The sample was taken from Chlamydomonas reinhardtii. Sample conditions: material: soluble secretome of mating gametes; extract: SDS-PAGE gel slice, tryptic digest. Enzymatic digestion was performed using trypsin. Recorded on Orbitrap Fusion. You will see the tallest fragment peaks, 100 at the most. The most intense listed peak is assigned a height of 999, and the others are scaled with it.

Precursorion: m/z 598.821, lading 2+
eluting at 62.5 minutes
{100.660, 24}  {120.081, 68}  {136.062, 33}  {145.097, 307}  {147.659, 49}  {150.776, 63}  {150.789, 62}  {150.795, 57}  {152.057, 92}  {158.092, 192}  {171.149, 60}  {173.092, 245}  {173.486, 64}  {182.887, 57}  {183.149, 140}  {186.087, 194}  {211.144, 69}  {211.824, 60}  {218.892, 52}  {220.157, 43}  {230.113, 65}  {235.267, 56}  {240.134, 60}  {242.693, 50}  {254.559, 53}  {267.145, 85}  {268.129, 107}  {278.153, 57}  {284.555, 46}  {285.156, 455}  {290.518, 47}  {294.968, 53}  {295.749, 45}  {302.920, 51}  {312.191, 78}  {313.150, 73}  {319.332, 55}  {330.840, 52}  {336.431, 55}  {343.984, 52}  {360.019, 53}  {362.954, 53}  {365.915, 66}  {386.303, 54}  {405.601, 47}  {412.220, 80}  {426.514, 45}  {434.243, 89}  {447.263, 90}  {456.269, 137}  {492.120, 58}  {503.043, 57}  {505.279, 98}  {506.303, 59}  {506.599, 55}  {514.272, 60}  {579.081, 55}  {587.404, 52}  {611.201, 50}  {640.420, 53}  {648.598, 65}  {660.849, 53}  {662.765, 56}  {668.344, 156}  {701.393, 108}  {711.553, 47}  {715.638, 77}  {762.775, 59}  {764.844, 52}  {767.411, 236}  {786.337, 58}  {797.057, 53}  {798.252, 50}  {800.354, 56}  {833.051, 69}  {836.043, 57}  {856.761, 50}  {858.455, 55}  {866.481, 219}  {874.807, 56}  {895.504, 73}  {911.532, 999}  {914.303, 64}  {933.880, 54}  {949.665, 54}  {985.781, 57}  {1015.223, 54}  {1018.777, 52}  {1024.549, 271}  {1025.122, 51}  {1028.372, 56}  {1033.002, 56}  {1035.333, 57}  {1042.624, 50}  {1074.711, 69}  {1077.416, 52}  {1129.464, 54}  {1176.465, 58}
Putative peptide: TAGTVVYAGVMK (0.99)
Elemental formula: C53H89N13O16S; Cleavages seen: 8 of 11; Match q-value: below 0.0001; Protein match: RRM domain-containing protein (CHLRE_17g725301v5, A0A2K3CQK5); Residues: 52-63; Organism: Chlamydomonas reinhardtii; Measured neutral mass: 1195.627 Da; Order not shown by the fragments: T1-A2, G9-V10, M11-K12
Annotated peaks:
145.097	a2
173.092	b2
230.113	b3
278.153	y2
313.150	b4-H2O
412.220	b5-H2O
434.243	y4
505.279	y5
668.344	y6
767.411	y7
866.481	y8
1024.549	y10